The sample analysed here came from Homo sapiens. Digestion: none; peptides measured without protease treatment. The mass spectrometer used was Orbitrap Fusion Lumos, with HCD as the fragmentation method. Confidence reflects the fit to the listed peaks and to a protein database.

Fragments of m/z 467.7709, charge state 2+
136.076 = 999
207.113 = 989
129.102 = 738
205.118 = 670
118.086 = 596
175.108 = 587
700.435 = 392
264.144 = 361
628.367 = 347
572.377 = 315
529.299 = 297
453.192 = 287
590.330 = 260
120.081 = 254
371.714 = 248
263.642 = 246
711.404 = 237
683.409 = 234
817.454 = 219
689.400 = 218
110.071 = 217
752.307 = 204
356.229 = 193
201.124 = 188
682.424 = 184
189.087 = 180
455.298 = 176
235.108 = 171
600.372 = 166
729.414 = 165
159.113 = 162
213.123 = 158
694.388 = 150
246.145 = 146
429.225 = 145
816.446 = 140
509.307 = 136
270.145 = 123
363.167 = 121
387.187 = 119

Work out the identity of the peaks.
{"118.09": "y1", "175.11": "y2", "246.15": "y3", "572.38": "y6", "700.44": "y7", "235.11": "b2", "363.17": "b3", "590.33": "b5", "689.40": "b6", "817.45": "b8", "683.41": "y7-NH3", "371.71": "b7-H2O++", "207.11": "a2", "356.23": "QKV internal", "455.30": "QKVV internal", "136.08": "Y immonium"}

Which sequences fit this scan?
1. AYQKVVAGV 99%

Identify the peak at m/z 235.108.
m/z 235.108 corresponds to b2, i.e. the first 2 residues (AY), charge 1+.

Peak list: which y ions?
y1, y2, y3, y6 and y7.

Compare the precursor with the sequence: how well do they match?
Using the theoretical m/z of 467.7715, one obtains an error of -1.2 ppm.